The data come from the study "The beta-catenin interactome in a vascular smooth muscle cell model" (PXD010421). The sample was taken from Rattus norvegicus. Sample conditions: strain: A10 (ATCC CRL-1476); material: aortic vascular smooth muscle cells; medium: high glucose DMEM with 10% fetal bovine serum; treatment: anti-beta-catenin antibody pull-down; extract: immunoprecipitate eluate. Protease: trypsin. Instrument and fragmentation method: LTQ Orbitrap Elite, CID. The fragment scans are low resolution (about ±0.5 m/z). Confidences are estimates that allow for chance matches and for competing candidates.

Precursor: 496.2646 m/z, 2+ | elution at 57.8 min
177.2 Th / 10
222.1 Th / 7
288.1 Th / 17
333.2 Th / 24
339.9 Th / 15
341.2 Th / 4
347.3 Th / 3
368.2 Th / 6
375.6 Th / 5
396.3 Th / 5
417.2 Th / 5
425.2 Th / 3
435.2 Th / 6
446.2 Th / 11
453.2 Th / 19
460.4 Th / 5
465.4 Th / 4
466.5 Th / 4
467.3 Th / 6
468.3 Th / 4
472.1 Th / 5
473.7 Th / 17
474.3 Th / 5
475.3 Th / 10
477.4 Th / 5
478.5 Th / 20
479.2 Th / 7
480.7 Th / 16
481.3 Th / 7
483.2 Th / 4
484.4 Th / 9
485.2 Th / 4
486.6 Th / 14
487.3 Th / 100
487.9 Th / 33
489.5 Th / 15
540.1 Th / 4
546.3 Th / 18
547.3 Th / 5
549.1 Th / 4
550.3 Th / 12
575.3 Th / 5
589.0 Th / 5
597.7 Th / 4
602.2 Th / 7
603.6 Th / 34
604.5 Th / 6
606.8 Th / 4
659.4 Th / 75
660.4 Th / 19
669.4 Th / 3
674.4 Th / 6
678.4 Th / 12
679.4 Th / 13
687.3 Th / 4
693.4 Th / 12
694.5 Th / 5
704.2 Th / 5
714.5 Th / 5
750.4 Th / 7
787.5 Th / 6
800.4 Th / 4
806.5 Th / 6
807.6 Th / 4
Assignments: 487.3 precursor-H2O^2+, 659.4 y5, 333.2 b2, 660.4 y5 isotope, 546.3 y4, 288.1 y2, 446.2 b3, 177.2 a1, 787.5 y6, 575.3 b4, 417.2 y3, 687.3 b5-NH3, 800.4 b6-NH3
Call: (+57.02)-FQLEELR (confidence 85%)
PTMs: carbamidomethylation on the N-terminus | Molecular formula: C44H70N12O14 | Monoisotopic mass: 990.5134 Da | Share of listed intensity explained: 41% | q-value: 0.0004 | Precursor neutral mass: 990.515 Da